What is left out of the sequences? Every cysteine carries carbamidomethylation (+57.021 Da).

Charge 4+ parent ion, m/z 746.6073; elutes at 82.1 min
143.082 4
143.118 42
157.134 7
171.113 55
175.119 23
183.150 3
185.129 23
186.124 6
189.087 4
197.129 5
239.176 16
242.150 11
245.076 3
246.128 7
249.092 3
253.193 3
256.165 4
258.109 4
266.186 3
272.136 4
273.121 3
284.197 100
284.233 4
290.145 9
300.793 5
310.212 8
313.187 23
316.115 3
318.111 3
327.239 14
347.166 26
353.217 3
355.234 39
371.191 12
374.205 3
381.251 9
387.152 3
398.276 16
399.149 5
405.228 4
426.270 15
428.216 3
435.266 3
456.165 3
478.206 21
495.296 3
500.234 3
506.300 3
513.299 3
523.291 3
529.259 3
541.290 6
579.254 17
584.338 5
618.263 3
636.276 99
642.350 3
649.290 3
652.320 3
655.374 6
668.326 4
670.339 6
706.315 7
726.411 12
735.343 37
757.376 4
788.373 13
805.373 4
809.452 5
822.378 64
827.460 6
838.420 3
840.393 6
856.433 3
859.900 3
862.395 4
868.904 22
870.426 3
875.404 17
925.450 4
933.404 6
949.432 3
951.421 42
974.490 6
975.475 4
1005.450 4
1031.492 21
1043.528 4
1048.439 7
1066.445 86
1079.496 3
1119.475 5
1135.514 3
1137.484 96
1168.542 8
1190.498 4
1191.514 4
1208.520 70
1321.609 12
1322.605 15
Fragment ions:
175.119: y1 +R
788.373: y7
875.404: y8 +S
1031.492: y10 +GV
1168.542: y11 +H
840.393: y16++
868.904: y17++ +G
925.450: y18++ +I
1005.450: y19++ +C
189.087: b2 +TS
374.205: b4 +GK
584.338: b6 +PI
655.374: b7 +A
726.411: b8 +A
827.460: b9 +T
974.490: b10 +M[+15.9949]
859.900: y17-H2O++
809.452: b9-H2O
405.228: b9-H2O++
What it could be:
  TSGKPIAATM[+15.9949]CIGPEGDLHGVSPGECAVR (prob. 90%)
Modified residues: oxidation on M10
Explained intensity: 13%
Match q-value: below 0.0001

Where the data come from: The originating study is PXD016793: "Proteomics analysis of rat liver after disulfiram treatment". The sample material stems from Rattus norvegicus. The study asks how long-term dietary disulfiram changes the liver proteome in relation to its anti-obesity effects. Male Sprague-Dawley rats were fed standard diet alone or supplemented with a low or high dose of disulfiram for 12 weeks (8 per group). Livers were analysed by label-free proteomics. Conditions of this sample: strain: Sprague-Dawley; material: liver; treatment: disulfiram; dose: 100 mg/kg body weight; medium: standard diet; time: 12 weeks. Cleavage enzyme: trypsin. Instrument = Q Exactive; fragmentation = HCD.